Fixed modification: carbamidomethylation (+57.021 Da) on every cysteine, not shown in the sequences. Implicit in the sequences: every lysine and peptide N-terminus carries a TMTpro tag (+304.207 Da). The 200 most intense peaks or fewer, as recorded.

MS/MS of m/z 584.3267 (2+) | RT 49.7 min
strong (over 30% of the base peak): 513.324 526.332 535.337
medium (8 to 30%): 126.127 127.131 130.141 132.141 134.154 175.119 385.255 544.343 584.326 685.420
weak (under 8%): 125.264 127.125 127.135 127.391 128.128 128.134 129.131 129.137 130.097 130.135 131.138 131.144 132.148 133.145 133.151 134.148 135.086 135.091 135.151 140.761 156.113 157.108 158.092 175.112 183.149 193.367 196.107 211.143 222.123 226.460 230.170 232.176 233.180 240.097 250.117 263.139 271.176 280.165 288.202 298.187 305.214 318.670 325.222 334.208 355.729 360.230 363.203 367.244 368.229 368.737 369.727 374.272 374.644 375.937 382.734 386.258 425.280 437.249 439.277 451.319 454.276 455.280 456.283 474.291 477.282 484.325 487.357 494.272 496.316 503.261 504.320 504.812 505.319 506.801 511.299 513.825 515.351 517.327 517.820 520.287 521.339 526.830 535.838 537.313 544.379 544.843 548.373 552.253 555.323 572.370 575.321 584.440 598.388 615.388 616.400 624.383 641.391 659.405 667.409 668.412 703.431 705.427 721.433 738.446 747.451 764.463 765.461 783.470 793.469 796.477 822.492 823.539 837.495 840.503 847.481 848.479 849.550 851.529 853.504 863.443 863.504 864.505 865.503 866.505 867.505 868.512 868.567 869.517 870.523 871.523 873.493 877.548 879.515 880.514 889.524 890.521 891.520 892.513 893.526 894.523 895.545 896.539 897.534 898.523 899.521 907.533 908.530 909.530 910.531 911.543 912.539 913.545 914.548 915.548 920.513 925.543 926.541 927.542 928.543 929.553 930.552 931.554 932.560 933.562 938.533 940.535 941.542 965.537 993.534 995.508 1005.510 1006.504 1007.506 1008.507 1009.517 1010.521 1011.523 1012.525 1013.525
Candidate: PLTS(ph)PLR
Reliability: toss-up
Fragment assignments: precursor-H3PO4++ = 535.337; precursor++ = 584.326; y3 = 385.255; b4-H3PO4 = 685.420; y1 = 175.119; tag reporter = 126.127; tag reporter = 127.131; tag reporter = 130.141; tag reporter = 132.141; tag reporter = 134.154; tag reporter = 128.128; tag reporter = 129.137; tag reporter = 133.145; tag reporter = 131.144; tag reporter = 129.131; tag reporter = 135.151; tag reporter = 132.148; tag reporter = 133.151; tag reporter = 130.135; tag reporter = 128.134; tag reporter = 127.125; tag reporter = 131.138; b2 = 515.351; tag reporter = 134.148; intact tag = 305.214; b6-H3PO4 = 895.545; a2 = 487.357; precursor-H3PO4++ isotope = 535.838; y3-NH3 = 368.229; y1-NH3 = 158.092; b3 = 616.400; y4-H3PO4 = 454.276; y3-H2O = 367.244; internal PL-CO = 183.149; precursor-H2O++ = 575.321; y3 isotope = 386.258; a6 = 965.537; b6 = 993.534; b3-H2O = 598.388; y5-H3PO4 = 555.323; y2-NH3 = 271.176; y2 = 288.202; y4-H3PO4 isotope = 455.280; y1-H2O = 157.108; tag reporter = 127.135; internal PL = 211.143; y4 = 552.253; a1 = 374.272

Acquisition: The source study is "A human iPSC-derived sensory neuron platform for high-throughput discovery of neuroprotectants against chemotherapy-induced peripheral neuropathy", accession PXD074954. The origin of the sample is Homo sapiens. Conditions of this sample: run type: fraction series; extract: Fe-NTA phosphopeptide enrichment; fraction: 24. The peptides come from proteins digested with trypsin. Run on Orbitrap Ascend, fragmented with HCD.